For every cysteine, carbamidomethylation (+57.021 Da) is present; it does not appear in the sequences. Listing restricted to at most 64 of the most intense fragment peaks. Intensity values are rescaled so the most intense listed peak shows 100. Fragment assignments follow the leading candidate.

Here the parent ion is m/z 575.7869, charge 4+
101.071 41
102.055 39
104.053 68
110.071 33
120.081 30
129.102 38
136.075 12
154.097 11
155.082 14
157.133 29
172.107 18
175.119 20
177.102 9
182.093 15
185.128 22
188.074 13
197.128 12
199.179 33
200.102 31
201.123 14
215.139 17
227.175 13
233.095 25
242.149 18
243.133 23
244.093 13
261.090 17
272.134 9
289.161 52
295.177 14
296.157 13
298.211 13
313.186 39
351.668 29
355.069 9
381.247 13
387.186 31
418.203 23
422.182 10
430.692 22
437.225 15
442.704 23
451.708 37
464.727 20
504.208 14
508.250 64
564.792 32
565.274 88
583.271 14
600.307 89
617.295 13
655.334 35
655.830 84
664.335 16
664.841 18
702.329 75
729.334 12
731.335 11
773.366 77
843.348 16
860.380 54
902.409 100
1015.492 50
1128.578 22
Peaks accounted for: [(175.12, "y1"), (289.16, "y2"), (418.20, "y3"), (565.27, "y4"), (702.33, "y5"), (351.67, "y5^2"), (773.37, "y6"), (387.19, "y6^2"), (902.41, "y7"), (451.71, "y7^2"), (1015.49, "y8"), (508.25, "y8^2"), (1128.58, "y9"), (564.79, "y9^2"), (600.31, "y10^2"), (664.34, "y11^2"), (261.09, "b2"), (504.21, "b4"), (617.30, "b5"), (731.34, "b6"), (860.38, "b7"), (430.69, "b7^2"), (272.13, "y2-NH3"), (442.70, "y7-H2O^2"), (655.33, "y11-H2O^2"), (655.83, "y11-NH3^2"), (244.09, "b4-NH3^2"), (843.35, "b7-NH3"), (422.18, "b7-NH3^2"), (233.10, "a2"), (157.13, "AL-CO internal"), (172.11, "QA-CO internal"), (185.13, "AL internal"), (199.18, "LI-CO internal"), (200.10, "QA internal"), (215.14, "EL-CO internal"), (227.18, "LI internal"), (242.15, "LQ internal"), (243.13, "EL internal"), (298.21, "ALI internal"), (313.19, "LQA internal"), (101.07, "Q immonium"), (102.06, "E immonium"), (104.05, "M immonium"), (110.07, "H immonium"), (120.08, "F immonium"), (664.84, "y11^2 M+1")]
Call: MEKDLNELQALIEAHFENR
Estimated confidence: 99%
Alternative assignments: none close
Mass error: -3.6 ppm; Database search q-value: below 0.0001; Protein's organism: Homo sapiens

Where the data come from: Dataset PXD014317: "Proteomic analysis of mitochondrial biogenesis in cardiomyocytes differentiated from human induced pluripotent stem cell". Organisms in this study: Homo sapiens and Mus musculus. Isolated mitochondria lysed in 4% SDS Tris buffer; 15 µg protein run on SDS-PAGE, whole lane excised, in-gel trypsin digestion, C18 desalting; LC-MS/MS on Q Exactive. Conditions of this sample: material: iPSC-derived cardiomyocytes; time: day 105 of differentiation; extract: mitochondria-enriched protein extract. Proteins were proteolysed with trypsin. Instrument = Q Exactive.